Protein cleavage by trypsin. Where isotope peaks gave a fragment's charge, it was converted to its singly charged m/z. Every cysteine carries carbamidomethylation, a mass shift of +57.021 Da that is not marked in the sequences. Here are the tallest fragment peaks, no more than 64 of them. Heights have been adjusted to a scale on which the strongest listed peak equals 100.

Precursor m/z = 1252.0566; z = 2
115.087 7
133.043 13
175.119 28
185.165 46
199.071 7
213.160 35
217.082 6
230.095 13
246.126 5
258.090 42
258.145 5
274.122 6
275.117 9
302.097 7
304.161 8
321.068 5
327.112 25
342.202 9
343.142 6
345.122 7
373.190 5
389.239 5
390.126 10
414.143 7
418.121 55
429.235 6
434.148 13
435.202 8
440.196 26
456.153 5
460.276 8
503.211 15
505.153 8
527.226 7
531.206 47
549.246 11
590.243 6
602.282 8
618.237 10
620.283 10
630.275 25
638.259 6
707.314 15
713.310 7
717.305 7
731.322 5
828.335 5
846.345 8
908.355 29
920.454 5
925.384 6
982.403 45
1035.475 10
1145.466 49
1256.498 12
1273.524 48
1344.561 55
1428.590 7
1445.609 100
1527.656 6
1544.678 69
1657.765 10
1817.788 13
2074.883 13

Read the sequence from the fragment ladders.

At charge 2+, a precursor m/z of 1252.0566 gives a neutral mass of 2502.099 Da.

y-ion series, C-terminus onward, starting at 19.018 (water plus a proton):
y1 175.119: +156.101 = R
y2 304.161: +129.042 = E
y3 435.202: +131.041 = M
y4 549.246: +114.044 = N
y5 620.283: +71.037 = A
y6 707.314: +87.031 = S
y 925.384: +218.070 = a mass that would fit A + M(+15.99), or M + S
y 982.403: +57.019 = G
y 1145.466: +163.063 = Y
y 1273.524: +128.058 = Q
y 1344.561: +71.037 = A
y 1445.609: +101.048 = T
y 1544.678: +99.069 = V
y 1657.765: +113.087 = L/I
y 1817.788: +160.023 = C(+57.02)
y 2074.883: +257.095 = a mass that would fit C(+57.02) + P, or E + Q
Difference between MH+ and the last y ion: 428.22 = a gap of unknown composition

b ladder (N-terminus first), start = proton (1.007):
b2 213.160: +212.153 = a mass that would fit L/I + V
b3 342.202: +129.042 = E
b4 429.235: +87.033 = S
b 846.345: +417.110 = a gap of unknown composition

From these steps alone: [212.153 Da]ES[257.095 Da]CLVTAQYG[218.070 Da]SANMER. Read L as L or I.

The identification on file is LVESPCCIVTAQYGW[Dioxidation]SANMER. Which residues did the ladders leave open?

The gap of 212.153 is LV, calculated 212.152.
The gap of 257.095 is PC[Carbamidomethyl], calculated 257.083.
The gap of 218.070 is W[Dioxidation], calculated 218.069.
Total: 2502.098 Da calculated, 2502.099 Da from the precursor.

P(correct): 90%
Fragment assignments:
y1	175.119
y2	304.161
y3	435.202
y4	549.246
y5	620.283
y6	707.314
y7	925.384
y8	982.403
y9	1145.466
y10	1273.524
y11	1344.561
y12	1445.609
y13	1544.678
y14	1657.765
y15	1817.788
y17	2074.883
b2	213.160
b3	342.202
b4	429.235
b7	846.345
y7-NH3	908.355
y10-NH3	1256.498
y12-NH3	1428.590
y13-NH3	1527.656
b7-H2O	828.335
a2	185.165
int ES-H2O	199.071
int ES	217.082
int PC-CO	230.095
int CI-CO	246.126
int PC	258.090
int CI	274.122
int CC	321.068
int SPC-H2O	327.112
int SPC	345.122
int CIV	373.190
int PCC	418.121
int SPCC	505.153
int PCCI	531.206
int PCCIV	630.275
int PCCIVT	731.322
C(cam) immonium	133.043